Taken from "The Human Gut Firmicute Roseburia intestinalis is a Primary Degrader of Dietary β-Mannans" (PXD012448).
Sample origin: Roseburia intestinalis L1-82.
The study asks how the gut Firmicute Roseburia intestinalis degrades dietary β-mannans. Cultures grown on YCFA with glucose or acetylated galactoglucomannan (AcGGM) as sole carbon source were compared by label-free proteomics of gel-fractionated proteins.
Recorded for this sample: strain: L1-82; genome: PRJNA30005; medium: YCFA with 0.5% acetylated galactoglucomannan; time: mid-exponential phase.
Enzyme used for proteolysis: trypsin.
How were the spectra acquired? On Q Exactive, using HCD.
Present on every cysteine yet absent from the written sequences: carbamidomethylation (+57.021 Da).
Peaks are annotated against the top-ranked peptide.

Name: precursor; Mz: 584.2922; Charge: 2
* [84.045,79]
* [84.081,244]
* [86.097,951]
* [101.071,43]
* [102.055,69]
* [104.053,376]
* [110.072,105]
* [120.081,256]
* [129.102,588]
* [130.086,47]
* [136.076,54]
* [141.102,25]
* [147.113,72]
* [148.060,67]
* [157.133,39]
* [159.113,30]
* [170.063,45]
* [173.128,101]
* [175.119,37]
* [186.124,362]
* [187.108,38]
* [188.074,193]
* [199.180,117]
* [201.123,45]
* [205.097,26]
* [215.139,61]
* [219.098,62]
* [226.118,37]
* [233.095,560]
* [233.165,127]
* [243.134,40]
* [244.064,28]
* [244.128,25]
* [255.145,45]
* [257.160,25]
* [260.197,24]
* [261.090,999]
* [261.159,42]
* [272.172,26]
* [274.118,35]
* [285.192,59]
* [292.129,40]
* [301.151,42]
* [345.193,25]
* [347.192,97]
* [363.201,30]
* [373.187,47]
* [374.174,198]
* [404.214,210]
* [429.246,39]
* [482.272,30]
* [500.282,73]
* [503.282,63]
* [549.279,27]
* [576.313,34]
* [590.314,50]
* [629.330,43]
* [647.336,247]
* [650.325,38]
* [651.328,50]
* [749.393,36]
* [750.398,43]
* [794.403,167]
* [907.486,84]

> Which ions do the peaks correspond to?
  148.060 y1+ +E
  219.098 y2+ +A
  347.192 y3+ +K
  404.214 y4+ +G
  503.282 y5+ +V
  590.314 y6+ +S
  647.336 y7+ +G
  794.403 y8+ +F
  907.486 y9+ +L
  261.090 b2+ +ME
  374.174 b3+ +L
  629.330 y7-H2O+
  233.095 a2+
  159.113 int. SV-CO
  186.124 int. GK
  187.108 int. SV
  205.097 int. FG
  215.139 int. EL-CO
  226.118 int. GSV-H2O
  233.165 int. LF-CO
  243.134 int. EL
  244.128 int. GSV
  257.160 int. GKA
  261.159 int. LF
  274.118 int. FGS-H2O
  285.192 int. VGK
  292.129 int. FGS
  301.151 int. GSVG
  84.045 immonium E-H2O
  84.081 immonium K-NH3
  86.097 immonium L/I
  102.055 immonium E
  104.053 immonium M
  120.081 immonium F

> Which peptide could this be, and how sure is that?
MELFGSVGKAE, probability 99%

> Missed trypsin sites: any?
n = 1; after K9.